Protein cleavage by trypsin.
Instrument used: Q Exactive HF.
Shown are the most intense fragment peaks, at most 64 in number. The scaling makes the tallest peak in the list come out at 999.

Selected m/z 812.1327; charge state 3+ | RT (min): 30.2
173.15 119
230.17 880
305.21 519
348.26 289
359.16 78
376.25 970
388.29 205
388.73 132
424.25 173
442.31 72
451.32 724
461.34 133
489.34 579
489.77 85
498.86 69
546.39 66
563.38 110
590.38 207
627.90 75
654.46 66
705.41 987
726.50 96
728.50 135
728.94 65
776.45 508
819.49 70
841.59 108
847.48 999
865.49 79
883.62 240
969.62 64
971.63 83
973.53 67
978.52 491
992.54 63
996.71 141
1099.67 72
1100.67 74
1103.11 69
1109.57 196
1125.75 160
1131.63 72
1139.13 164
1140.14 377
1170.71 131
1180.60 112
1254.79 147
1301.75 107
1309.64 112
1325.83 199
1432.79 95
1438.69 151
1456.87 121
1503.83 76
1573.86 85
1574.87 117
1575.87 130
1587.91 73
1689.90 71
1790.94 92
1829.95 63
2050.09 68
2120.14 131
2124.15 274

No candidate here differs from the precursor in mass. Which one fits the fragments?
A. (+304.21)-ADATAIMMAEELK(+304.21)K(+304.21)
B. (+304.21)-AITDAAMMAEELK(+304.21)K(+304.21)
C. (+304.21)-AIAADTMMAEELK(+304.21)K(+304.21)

(+304.21)-AITDAAMMAEELK(+304.21)K(+304.21), labeled B. b and y ions that find a matching peak: 21 for A, 27 for B and 23 for C.

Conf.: 0.99
Fragment assignments: 847.48: b6 | 705.41: b4 | 376.25: b1 | 451.32: y1 | 489.34: b2 | 305.21: tag ion | 776.45: b5 | 978.52: b7 | 348.26: a1 | 883.62: y2 | 590.38: b3 | 1325.83: y6 | 1109.57: b8 | 1125.75: y4 | 1438.69: b11 | 1254.79: y5 | 996.71: y3 | 461.34: a2 | 1456.87: y7 | 1309.64: b10 | 1180.60: b9 | 563.38: y4 2+ | 865.49: y10 2+ | 359.16: int. TDAA | 627.90: y5 2+ | 1587.91: y8 | 442.31: y2 2+ | 819.49: a6 | 498.86: y3 2+ | 973.53: y12 2+ | 546.39: int. LK(+304.21) | 728.94: y7 2+ | 992.54: b13 2+